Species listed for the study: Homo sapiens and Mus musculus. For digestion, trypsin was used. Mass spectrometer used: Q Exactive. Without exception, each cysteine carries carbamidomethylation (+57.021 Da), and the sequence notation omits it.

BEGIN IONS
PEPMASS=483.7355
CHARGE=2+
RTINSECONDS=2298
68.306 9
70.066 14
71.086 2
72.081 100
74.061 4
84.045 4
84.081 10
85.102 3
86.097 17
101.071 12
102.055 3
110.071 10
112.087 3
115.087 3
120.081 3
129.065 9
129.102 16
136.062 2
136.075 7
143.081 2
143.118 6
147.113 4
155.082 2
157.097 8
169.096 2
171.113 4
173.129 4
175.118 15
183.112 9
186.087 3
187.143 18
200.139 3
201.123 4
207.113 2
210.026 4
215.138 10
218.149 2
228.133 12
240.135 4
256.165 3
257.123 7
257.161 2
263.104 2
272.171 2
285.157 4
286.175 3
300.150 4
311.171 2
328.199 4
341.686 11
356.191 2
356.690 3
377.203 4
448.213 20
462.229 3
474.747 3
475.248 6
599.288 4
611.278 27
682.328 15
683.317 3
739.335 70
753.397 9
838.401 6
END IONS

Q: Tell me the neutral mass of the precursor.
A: 965.456 Da, found by subtracting 1.00728 from the m/z and multiplying the difference by 2.

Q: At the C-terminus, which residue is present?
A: Arginine (R).

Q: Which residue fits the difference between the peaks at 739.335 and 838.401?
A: Between the peaks lies a gap of 99.066, matching valine (V), for which the residue mass is 99.068.

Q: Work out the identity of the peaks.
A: y1 at 175.118; y4 at 448.213; y5 at 611.278; y7 at 739.335; y8 at 838.401; b2 at 129.065; b3 at 228.133; b4 at 285.157; b5 at 356.191; a2 at 101.071; a3 at 200.139; a4 at 257.161; a5 at 328.199; int VG-CO at 129.102; int AV-CO at 143.118; int VG at 157.097; int AV at 171.113; imm. V at 72.081; imm. E-H2O at 84.045; imm. E at 102.055; imm. R-NH3 at 112.087; imm. Y at 136.075

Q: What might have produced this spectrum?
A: GAVGAYGSER (prob. 0.99)

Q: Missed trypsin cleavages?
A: No.

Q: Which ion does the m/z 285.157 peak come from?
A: What appears at m/z 285.157 is b4, namely the first 4 residues (GAVG), charge 1+.

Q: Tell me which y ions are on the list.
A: y1, y4, y5, y7 and y8.